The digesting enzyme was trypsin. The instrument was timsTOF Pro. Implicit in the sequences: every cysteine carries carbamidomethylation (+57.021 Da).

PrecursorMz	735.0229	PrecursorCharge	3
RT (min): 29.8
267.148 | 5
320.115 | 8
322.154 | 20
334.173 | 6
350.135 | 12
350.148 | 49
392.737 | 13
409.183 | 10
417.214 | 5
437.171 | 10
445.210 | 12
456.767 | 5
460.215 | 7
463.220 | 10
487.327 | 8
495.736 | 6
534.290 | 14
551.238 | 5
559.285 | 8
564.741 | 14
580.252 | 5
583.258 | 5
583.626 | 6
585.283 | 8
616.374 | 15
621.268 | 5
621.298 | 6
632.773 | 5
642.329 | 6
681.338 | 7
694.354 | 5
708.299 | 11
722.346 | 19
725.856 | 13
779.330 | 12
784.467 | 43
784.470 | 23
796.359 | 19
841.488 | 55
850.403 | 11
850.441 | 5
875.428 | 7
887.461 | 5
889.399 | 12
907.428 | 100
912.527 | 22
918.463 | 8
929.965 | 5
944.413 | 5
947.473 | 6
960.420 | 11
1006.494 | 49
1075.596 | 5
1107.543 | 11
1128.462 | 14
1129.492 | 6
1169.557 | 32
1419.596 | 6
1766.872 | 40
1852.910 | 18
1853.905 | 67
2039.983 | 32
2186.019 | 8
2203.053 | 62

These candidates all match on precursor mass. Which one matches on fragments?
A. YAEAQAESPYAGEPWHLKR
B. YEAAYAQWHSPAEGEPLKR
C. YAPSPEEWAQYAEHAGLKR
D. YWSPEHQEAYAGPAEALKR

D; YWSPEHQEAYAGPAEALKR. Number of matched b and y ions: 1 for A, 1 for B, 2 for C and 15 for D.

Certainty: almost certain, 99%
Ions assigned:
a2 322.154
b2 350.148
y7++ 392.737
a3 409.183
y9++ 456.767
y4 487.327
b9++ 564.741
y5 616.374
y7 784.467
y8 841.488
y16-NH3++ 875.428
y9 912.527
y17-H2O++ 918.463
y10 1075.596
b9 1128.462
b12 1419.596
y16 1766.872
y17 1853.905
y18 2039.983
p 2203.053
Probably co-isolated: EGIYVGQTYEGPR [z=2] - b4 463.220, y5 621.298, y6 722.346, y7 850.403, y8 907.428, y9 1006.494, y10 1169.557